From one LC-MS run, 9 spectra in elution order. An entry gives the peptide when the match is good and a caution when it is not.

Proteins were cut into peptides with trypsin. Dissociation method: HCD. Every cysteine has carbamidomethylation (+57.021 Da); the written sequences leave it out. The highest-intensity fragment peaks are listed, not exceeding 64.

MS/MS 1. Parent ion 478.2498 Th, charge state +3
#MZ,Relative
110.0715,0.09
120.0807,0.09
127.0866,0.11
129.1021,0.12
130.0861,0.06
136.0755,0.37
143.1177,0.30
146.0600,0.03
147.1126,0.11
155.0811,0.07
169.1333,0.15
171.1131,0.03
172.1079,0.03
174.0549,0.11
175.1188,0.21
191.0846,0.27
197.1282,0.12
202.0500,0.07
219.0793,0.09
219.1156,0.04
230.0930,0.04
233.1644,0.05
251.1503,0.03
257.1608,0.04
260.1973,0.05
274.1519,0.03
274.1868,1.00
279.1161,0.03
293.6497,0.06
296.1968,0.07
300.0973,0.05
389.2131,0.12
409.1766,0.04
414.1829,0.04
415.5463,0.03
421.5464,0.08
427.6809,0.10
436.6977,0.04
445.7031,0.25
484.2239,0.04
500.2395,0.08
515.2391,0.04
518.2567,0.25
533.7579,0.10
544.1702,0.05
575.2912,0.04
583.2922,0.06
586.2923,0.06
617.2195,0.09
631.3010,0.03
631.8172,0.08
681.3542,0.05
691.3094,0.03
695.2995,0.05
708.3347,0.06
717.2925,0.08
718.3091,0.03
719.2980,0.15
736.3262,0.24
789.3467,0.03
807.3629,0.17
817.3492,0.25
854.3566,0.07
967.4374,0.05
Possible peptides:
- GIPVVLHSDHCAK, 99%
Theoretical neutral mass: 1431.7293 Da
Matched intensity: 21%
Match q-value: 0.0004
Cleavage: one end was not made by the enzyme
Assigned peaks:
110.07 immonium H
129.10 y1-H2O
130.09 y1-NH3
143.12 a2
147.11 y1
171.11 b2
421.55 y11(3+)
427.68 y7(2+)
484.22 y8(2+)
515.24 y4
533.76 y9(2+)
583.29 y10(2+)
631.82 y11(2+)
717.29 y6
854.36 y7
967.44 y8

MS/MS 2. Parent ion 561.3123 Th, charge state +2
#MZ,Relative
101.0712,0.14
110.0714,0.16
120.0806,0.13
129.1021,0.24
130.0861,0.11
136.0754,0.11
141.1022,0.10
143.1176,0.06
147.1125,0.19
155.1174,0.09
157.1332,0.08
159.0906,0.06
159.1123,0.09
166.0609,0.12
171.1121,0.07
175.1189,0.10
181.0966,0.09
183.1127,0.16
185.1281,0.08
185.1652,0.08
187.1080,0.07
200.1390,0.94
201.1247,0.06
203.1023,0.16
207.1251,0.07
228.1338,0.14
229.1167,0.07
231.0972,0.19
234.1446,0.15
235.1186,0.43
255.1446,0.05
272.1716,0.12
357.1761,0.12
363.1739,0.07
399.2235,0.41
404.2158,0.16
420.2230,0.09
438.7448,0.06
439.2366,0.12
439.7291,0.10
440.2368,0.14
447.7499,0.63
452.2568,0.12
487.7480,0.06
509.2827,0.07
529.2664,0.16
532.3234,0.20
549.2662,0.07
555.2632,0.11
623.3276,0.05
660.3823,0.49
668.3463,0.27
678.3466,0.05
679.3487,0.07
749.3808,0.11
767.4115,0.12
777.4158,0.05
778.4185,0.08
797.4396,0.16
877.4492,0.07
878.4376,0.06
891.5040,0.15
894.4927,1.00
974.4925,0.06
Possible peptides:
- NIPHQFLPR, 99%
Theoretical neutral mass: 1120.6142 Da
Matched intensity: 53%
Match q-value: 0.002
Cleavage: one end was not made by the enzyme
Assigned peaks:
101.07 immonium Q
110.07 immonium H
120.08 immonium F
175.12 y1
200.14 a2
207.13 PH-CO internal
228.13 b2
235.12 PH internal
255.14 y2-NH3
272.17 y2
363.17 PHQ internal
399.22 y6(2+)
439.24 y7-NH3(2+)
447.75 y7(2+)
532.32 y4
623.33 PHQFL internal
660.38 y5
797.44 y6
894.49 y7

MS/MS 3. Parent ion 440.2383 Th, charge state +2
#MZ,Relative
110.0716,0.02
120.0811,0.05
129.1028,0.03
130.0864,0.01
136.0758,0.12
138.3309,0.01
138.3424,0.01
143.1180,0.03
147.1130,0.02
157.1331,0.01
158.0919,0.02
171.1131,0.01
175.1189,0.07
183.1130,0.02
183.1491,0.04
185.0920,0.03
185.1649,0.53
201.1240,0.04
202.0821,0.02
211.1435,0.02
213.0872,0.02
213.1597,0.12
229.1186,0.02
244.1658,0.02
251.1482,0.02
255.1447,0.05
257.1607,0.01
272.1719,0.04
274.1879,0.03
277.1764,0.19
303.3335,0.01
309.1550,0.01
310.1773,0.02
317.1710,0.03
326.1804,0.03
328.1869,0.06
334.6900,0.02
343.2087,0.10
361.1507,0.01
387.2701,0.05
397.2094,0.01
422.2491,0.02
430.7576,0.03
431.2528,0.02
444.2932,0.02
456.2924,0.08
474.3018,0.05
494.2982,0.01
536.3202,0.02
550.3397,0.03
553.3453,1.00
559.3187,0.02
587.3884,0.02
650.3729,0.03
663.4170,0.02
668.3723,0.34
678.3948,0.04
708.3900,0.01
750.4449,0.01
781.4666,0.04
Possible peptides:
- SNGFSLVR, 80%
Assigned peaks:
120.08 immonium F
158.09 y1-NH3
175.12 y1
202.08 b2
257.16 y2-NH3
274.19 y2
387.27 y3
456.29 y4-H2O
474.30 y4
678.39 y6

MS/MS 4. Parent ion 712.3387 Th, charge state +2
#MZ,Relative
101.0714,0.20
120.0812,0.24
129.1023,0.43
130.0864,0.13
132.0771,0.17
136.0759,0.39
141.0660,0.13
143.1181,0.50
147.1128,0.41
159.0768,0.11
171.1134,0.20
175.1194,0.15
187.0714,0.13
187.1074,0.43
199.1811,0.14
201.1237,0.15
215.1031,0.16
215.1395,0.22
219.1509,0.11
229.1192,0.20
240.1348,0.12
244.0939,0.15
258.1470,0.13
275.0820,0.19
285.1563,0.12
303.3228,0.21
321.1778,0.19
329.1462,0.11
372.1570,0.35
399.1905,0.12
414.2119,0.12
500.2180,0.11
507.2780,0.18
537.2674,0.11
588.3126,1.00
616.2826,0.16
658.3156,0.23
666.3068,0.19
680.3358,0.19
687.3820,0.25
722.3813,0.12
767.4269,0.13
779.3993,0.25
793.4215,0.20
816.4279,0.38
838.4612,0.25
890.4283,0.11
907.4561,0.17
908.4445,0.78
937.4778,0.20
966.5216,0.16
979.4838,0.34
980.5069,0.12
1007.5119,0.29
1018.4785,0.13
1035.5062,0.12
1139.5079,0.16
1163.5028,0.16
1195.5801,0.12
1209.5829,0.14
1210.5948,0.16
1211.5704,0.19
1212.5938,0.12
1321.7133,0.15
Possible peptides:
- GLNCYEVPTGWK, 99%
Theoretical neutral mass: 1422.6602 Da
Matched intensity: 31%
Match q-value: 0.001
Cleavage: one end was not made by the enzyme
Assigned peaks:
129.10 y1-H2O
130.09 y1-NH3
136.08 immonium Y
143.12 a2
147.11 y1
171.11 b2
285.16 b3
588.31 y5
687.38 y6
816.43 y7
979.48 y8
1139.51 y9

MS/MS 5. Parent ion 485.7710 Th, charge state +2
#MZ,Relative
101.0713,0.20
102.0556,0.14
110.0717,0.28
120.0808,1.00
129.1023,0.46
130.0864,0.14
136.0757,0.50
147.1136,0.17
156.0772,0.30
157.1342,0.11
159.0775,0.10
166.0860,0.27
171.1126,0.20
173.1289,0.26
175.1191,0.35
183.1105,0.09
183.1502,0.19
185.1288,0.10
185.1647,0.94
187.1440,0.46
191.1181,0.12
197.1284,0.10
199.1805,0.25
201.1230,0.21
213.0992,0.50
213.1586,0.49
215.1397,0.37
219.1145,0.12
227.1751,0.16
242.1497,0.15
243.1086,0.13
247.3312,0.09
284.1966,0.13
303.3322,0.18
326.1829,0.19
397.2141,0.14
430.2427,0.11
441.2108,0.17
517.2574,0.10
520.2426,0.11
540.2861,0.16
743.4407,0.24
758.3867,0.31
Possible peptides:
- IVAFVDIGH, 99%
Theoretical neutral mass: 969.5284 Da
Matched intensity: 44%
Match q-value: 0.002
Cleavage: one end was not made by the enzyme
Assigned peaks:
110.07 immonium H
120.08 immonium F
156.08 y1
171.11 VA internal
185.16 a2
191.12 AF-CO internal
213.10 y2
213.16 b2
219.11 AF internal
284.20 b3
326.18 y3
441.21 y4
758.39 y7

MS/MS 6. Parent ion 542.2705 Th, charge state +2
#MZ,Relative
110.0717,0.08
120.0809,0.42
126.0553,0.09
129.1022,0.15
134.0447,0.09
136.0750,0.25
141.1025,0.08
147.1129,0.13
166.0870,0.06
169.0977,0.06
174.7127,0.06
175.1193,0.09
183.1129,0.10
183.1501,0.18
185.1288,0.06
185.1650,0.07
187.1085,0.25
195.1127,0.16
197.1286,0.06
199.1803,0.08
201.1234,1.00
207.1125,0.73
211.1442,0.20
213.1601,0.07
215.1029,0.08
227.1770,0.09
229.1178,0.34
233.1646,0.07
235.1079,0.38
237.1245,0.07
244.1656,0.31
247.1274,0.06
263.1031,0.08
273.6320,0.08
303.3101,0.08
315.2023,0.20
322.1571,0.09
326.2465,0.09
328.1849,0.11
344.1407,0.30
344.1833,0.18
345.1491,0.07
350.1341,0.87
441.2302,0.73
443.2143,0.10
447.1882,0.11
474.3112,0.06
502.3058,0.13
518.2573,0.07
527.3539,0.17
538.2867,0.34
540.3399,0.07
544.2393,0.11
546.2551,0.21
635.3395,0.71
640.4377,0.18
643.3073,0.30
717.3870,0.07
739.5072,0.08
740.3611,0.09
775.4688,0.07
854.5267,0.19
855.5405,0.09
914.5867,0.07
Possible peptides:
- SFDVPPPPID, 99%
Theoretical neutral mass: 1082.5284 Da
Matched intensity: 55%
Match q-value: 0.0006
Cleavage: one end was not made by the enzyme
Assigned peaks:
120.08 immonium F
134.04 y1
183.15 PI-CO internal
187.11 DV-CO internal
195.11 PP internal
197.13 VP internal
207.11 a2
211.14 PI internal
215.10 DV internal
229.12 y2-H2O
235.11 b2
247.13 y2
263.10 FD internal
344.18 y3
350.13 b3
441.23 y4
502.31 PPPPI internal
518.26 a5
538.29 y5
546.26 b5
635.34 y6
643.31 b6
740.36 b7

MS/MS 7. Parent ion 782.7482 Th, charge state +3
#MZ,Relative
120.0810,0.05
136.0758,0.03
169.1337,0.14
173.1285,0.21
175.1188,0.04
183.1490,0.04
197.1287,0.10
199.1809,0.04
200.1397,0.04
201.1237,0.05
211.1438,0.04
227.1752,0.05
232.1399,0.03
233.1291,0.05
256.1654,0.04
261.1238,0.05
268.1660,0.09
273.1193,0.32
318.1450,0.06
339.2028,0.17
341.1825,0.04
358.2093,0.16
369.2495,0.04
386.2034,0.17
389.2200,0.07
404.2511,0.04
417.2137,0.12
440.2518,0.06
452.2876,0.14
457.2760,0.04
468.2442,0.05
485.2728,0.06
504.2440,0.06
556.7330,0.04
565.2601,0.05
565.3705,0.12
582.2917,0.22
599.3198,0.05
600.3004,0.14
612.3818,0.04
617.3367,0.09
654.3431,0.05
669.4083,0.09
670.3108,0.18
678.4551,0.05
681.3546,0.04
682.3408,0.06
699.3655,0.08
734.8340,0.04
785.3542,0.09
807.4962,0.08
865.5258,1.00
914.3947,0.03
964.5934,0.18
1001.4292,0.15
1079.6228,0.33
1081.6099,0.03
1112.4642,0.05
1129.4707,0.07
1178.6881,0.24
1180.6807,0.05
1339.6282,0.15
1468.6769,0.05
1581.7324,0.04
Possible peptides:
- SIPVAALIIEPIQSEGGDNHASK, 90%
Theoretical neutral mass: 2345.2227 Da
Matched intensity: 17%
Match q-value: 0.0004
Cleavage: one end was not made by the enzyme
Assigned peaks:
173.13 a2
201.12 b2
556.73 y11-NH3(2+)
670.31 y13(2+)
734.83 y14(2+)
785.35 y8
914.39 y9
1001.43 y10
1112.46 y11-NH3
1129.47 y11
1339.63 y13
1468.68 y14
1581.73 y15

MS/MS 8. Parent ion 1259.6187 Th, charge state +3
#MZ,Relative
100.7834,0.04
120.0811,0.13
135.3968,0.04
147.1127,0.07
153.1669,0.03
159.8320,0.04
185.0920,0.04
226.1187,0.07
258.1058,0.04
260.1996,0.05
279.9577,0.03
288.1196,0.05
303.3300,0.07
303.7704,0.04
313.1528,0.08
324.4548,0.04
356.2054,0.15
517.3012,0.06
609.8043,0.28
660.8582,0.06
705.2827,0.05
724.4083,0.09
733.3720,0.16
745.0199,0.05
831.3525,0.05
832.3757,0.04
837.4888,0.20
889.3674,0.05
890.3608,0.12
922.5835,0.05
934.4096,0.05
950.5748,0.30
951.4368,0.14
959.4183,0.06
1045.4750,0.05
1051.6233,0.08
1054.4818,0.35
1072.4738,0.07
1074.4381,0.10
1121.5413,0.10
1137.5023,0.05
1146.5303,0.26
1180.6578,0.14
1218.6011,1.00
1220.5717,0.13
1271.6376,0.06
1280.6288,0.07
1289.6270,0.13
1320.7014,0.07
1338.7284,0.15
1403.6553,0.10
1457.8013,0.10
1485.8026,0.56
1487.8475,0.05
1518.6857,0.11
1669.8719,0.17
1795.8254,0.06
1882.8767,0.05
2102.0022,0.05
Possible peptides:
- AQRPGTLIITEGTFPSPQSGGYDNAPGIW[+31.9898]SEEQIK, 90%
Theoretical neutral mass: 3775.8329 Da
Matched intensity: 82%
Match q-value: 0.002
Assigned peaks:
120.08 immonium F
147.11 y1
185.09 PS internal
226.12 PQ internal
258.11 EQ internal
260.20 y2
288.12 TEG internal
356.21 b3
517.30 y4
609.80 y10(2+)
660.86 b13-H2O(2+)
724.41 b7
733.37 y6
832.38 y14-H2O(2+)
837.49 b8
922.58 a9
934.41 y7-NH3
950.57 b9
951.44 y7
1045.48 y19-H2O(2+)
1051.62 b10
1054.48 y19(2+)
1121.54 y9
1137.50 y21-H2O(2+)
1146.53 y21(2+)
1180.66 b11
1218.60 y10
1271.64 y11-H2O
1289.63 y11
1320.70 b13-H2O
1338.73 b13
1403.66 y12
1457.80 a14
1485.80 b14
1518.69 y13
1669.87 b16
1795.83 y16
1882.88 y17

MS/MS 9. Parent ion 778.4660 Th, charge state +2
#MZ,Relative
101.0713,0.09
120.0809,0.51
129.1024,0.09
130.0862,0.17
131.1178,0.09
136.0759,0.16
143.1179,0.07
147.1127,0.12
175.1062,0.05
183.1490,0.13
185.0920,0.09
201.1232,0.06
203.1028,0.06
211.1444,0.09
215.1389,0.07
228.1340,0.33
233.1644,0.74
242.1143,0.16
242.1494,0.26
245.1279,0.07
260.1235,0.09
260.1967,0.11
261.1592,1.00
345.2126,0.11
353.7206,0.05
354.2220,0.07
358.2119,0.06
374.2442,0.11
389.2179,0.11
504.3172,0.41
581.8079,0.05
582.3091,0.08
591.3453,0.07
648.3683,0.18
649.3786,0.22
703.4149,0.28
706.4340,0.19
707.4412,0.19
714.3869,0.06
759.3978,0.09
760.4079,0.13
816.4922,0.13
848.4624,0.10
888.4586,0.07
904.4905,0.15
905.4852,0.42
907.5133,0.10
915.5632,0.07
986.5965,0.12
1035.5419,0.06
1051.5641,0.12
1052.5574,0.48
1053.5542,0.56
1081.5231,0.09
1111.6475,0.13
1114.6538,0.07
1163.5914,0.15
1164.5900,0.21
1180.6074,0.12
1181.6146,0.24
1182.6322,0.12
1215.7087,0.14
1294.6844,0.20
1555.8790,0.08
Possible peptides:
- INITQAVLPIFQAK, 99%
Theoretical neutral mass: 1554.9134 Da
Matched intensity: 20%
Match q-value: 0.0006
Cleavage: one end was not made by the enzyme
Assigned peaks:
101.07 immonium Q
120.08 immonium F
129.10 y1-H2O
130.09 y1-NH3
147.11 y1
201.12 y2-NH3
228.13 b2
703.41 y6
816.49 y7
915.56 y8
986.60 y9
1114.65 y10
1215.71 y11